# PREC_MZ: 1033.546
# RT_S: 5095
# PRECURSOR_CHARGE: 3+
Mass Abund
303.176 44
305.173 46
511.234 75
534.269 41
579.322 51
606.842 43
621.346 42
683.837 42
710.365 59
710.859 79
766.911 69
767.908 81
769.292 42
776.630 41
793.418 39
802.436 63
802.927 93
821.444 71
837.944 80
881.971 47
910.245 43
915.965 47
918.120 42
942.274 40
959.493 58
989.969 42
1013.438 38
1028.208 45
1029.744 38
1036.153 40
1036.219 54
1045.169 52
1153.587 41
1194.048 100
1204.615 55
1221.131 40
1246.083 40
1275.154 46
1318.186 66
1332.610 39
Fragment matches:
y2 +QR: 303.176
y4 +LY: 579.322
y6 +EI: 821.444
b13²⁺: 710.365
b14²⁺ +L: 766.911
b16²⁺ +AA: 837.944
b15-H2O²⁺: 793.418
b18-H2O²⁺: 915.965
b19-H2O²⁺: 959.493
Top hit: ALTHC(+57.02)PPSSIELLLAASSSLQTEILYQR (55%)

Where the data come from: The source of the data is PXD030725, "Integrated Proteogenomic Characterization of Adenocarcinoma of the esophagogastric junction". The biological source of the sample is Homo sapiens. Sample details: material: esophagogastric junction tissue. Peptides were generated by digestion with trypsin. Instrument | autoflex.